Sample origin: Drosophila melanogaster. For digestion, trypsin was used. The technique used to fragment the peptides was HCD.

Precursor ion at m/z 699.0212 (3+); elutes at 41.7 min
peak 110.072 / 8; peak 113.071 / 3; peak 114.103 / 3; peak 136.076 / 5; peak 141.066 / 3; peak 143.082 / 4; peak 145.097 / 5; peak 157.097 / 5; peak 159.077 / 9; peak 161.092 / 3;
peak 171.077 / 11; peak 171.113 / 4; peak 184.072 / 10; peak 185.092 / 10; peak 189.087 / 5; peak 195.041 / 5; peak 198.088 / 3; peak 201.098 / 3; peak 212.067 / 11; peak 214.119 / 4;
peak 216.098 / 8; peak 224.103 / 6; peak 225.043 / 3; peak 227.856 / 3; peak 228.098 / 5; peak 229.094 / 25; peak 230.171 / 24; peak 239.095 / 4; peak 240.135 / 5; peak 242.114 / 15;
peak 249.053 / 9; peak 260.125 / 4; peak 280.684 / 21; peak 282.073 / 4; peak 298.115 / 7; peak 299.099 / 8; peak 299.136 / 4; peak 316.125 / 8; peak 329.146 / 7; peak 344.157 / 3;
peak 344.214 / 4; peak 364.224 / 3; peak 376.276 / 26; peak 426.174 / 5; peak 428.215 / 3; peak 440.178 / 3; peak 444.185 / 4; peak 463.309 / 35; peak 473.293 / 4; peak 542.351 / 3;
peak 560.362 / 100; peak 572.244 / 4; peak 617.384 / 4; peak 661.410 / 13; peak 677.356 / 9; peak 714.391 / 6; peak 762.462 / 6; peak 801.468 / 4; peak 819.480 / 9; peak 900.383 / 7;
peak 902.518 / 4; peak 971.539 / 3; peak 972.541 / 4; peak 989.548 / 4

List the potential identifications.
NNSQQSTGTVASTGTTPSK(+229.16)
Confidence: almost certain, 99%

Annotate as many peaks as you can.
376.28: y1 | 463.31: y2 | 560.36: y3 | 280.68: y3^2 | 661.41: y4 | 762.46: y5 | 819.48: y6 | 229.09: b2 | 316.13: b3 | 444.19: b4 | 572.24: b5 | 542.35: y3-H2O | 801.47: y6-H2O | 902.52: y7-H2O | 989.55: y8-H2O | 212.07: b2-NH3 | 298.12: b3-H2O | 299.10: b3-NH3 | 426.17: b4-H2O | 900.38: b9-H2O | 201.10: a2 | 141.07: internal-TG-H2O | 157.10: internal-PS-CO | 159.08: internal-TG | 161.09: internal-ST-CO | 171.08: internal-ST-H2O | 171.11: internal-VA | 185.09: internal-PS | 189.09: internal-ST | 198.09: internal-SQ-H2O | 216.10: internal-SQ | 242.11: internal-TGT-H2O | 260.13: internal-TGT | 344.16: internal-SQQ | 230.17: tag ion

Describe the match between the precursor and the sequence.
Compared with the calculated m/z (699.0203), the error amounts to +1.2 ppm.

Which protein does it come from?
LD31448p (Dmel\CG8149, Q9VHC8), residues 120 to 138.

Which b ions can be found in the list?
b2, b3, b4 and b5.